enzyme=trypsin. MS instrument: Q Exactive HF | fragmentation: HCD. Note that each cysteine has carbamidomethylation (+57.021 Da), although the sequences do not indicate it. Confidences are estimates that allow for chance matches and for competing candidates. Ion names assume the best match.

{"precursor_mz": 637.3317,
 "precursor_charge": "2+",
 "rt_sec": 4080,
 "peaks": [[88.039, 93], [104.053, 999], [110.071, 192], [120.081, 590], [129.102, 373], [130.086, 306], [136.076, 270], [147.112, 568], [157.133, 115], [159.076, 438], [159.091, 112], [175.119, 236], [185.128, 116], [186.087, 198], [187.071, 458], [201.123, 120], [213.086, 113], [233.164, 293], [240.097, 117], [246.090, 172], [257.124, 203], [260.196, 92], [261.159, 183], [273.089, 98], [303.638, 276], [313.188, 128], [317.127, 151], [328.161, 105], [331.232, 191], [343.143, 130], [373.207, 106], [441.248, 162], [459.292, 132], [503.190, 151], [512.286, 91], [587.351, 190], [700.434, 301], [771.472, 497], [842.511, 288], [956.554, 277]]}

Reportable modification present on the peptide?
No.

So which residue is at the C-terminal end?
Lysine, i.e. K.

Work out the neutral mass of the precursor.
The m/z less the proton mass (1.00728), all multiplied by 2, is 1272.649 Da.

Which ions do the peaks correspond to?
- 104.05: immonium M
- 147.11: y1
- 771.47: y7
- 187.07: b2
- 159.08: a2
- 129.10: y1-H2O
- 130.09: y1-NH3
- 700.43: y6
- 842.51: y8
- 956.55: y9
- 257.12: int. QQ
- 186.09: int. NA
- 331.23: y3
- 587.35: y5
- 246.09: int. MN
- 441.25: int. AIQQ
- 317.13: int. AMN
- 503.19: b5
- 459.29: y4
- 313.19: int. AIQ
- 185.13: int. AI
- 157.13: int. AI-CO
- 328.16: int. QQA
- 88.04: a1
- 260.20: y2

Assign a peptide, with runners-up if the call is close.
DAMNAAIQQAIK, high, 99%

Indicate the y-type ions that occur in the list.
y1, y2, y3, y4, y5, y6, y7, y8 and y9.

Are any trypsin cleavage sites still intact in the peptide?
No missed cleavages.

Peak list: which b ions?
b2 and b5.